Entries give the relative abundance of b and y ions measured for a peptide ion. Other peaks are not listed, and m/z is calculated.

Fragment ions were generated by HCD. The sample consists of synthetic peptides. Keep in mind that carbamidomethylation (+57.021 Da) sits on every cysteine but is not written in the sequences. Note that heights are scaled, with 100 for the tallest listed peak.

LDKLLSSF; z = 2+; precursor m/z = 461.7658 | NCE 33
166.09 100 y1
229.12 9 b2
253.12 31 y2
340.15 6 y3
357.21 15 b3
470.30 30 b4
583.38 8 b5
694.41 17 y6
757.45 4 b7
809.44 18 y7

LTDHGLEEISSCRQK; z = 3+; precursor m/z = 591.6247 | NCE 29
147.11 6 y1
215.14 12 b2
330.17 2 b3
339.67 10 y5^2
383.19 17 y6^2
383.69 8 b7^2
431.27 2 y3
439.73 20 y7^2
448.21 10 b8^2
467.22 6 b4
504.25 6 y8^2
504.75 2 b9^2
524.25 3 b5
548.27 3 b10^2
568.77 3 y9^2
591.30 100 y4
591.79 35 b11^2
625.31 3 y10^2
637.33 2 b6
653.82 39 y11^2
678.34 25 y5
722.35 34 y12^2
765.37 59 y6
766.37 37 b7
779.87 42 y13^2
813.88 6 b14^2
830.39 24 y14^2
878.45 11 y7
895.42 52 b8
1007.49 3 y8
1008.50 8 b9
1306.64 5 y11

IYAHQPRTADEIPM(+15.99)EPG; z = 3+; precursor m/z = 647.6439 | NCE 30
173.09 100 y2
277.15 4 b2
302.13 2 y3
485.25 4 b4
546.22 8 y5
577.29 5 b10^2
613.31 8 b5
641.81 38 b11^2
698.35 37 b12^2
746.88 5 b13^2
820.40 10 b14^2
884.92 10 b15^2
1153.57 3 b10
1282.62 11 b11
1395.70 19 b12

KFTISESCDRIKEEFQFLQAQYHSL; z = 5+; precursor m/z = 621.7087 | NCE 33
110.07 53 imm. H
132.10 11 y1
219.13 9 y2
276.17 29 b2
324.16 5 y5^2
356.19 88 y3
359.68 9 y6^2
377.22 12 b3
423.71 3 y7^2
490.30 21 b4
519.26 64 y4
575.28 11 b14^3
577.33 5 b5
612.79 21 b10^2
624.30 35 b15^3
647.31 48 y5
666.99 27 b16^3
669.33 40 b11^2
706.38 8 b6
716.01 37 b17^3
718.35 100 y6
733.38 53 b12^2
753.71 8 b18^3
793.41 4 b7
797.90 12 b13^2
820.39 4 y13^2
862.42 29 b14^2
935.95 25 b15^2
999.98 16 b16^2
1073.52 8 b17^2
1337.65 3 b11

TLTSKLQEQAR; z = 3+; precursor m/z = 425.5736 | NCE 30
175.12 12 y1
215.14 27 b2
246.16 7 y2
374.21 16 y3
436.75 56 y7^2
480.27 40 y8^2
503.26 35 y4
530.79 98 y9^2
587.33 10 y10^2
631.32 85 y5
744.40 100 y6
872.49 17 y7
959.53 5 y8

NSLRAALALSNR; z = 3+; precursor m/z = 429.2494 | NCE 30
175.12 9 y1
202.08 9 b2
236.14 2 b4^2
245.14 8 y4^2
271.66 4 b5^2
289.16 6 y2
307.17 5 b6^2
376.19 100 y3
471.27 6 b4
486.29 7 y9^2
489.28 74 y4
542.30 7 b5
542.83 35 y10^2
560.32 69 y5
586.35 38 y11^2
613.34 43 b6
673.40 9 y6
726.43 29 b7
797.46 28 b8

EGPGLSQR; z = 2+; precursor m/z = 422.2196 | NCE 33
175.12 30 y1
187.07 3 b2
303.18 10 y2
329.19 56 y6^2
357.70 3 y7^2
390.21 100 y3
503.29 35 y4
560.32 100 y5
657.37 19 y6
714.39 7 y7

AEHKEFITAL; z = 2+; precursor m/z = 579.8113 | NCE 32
132.10 73 y1
201.09 19 b2
203.14 100 y2
298.15 2 b5^2
304.19 22 y3
338.15 49 b3
371.68 13 b6^2
428.22 20 b7^2
466.24 26 b4
478.75 30 b8^2
479.77 21 y8^2
514.26 53 b9^2
544.29 4 y9^2
595.28 41 b5
742.35 74 b6
821.48 12 y7
855.44 59 b7
956.48 33 b8
958.54 11 y8
1027.52 18 b9

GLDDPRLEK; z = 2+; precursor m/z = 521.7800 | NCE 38
147.11 6 y1
171.11 16 b2
286.14 5 b3
321.70 14 y5^2
389.24 2 y3
436.73 1 y7^2
493.27 1 y8^2
545.34 2 y4
642.39 100 y5
654.32 1 b6
757.42 2 y6
872.45 5 y7

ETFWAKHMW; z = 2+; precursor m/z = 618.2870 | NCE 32
205.10 94 y1
231.10 43 b2
336.14 48 y2
378.17 17 b3
429.71 17 y6^2
473.20 91 y3
503.24 41 y7^2
516.24 17 b8^2
553.77 13 y8^2
564.25 8 b4
601.29 42 y4
635.28 14 b5
672.33 100 y5
858.41 95 y6
900.44 8 b7
1005.48 30 y7
1031.48 20 b8

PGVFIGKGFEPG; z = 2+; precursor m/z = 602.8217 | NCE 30
155.08 43 b2
173.09 100 y2
254.15 52 b3
302.13 1 y3
401.22 24 b4
514.30 11 b5
516.78 3 b10^2
565.31 3 b11^2
571.32 3 b6
634.32 3 y6
691.34 21 y7
699.42 5 b7
756.44 3 b8
804.43 14 y8
903.51 6 b9
951.49 16 y9
1032.55 34 b10
1050.56 2 y10
1107.58 6 y11

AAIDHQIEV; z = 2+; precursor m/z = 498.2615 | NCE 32
118.09 45 y1
143.08 29 b2
247.13 6 y2
256.17 2 b3
318.66 6 b6^2
371.19 4 b4
375.20 1 b7^2
439.72 2 b8^2
488.27 2 y4
508.25 29 b5
625.33 5 y5
636.31 100 b6
740.36 5 y6
749.39 48 b7
853.44 7 y7
878.44 28 b8
924.48 3 y8

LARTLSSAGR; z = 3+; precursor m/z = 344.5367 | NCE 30
175.12 15 y1
185.13 3 b2
195.61 2 y4^2
221.64 2 b4^2
232.14 19 y2
303.18 32 y3
341.23 8 b3
390.21 50 y4
424.24 13 y8^2
442.28 16 b4
459.76 100 y9^2
477.24 46 y5
555.36 12 b5
590.33 4 y6
642.39 4 b6
691.37 7 y7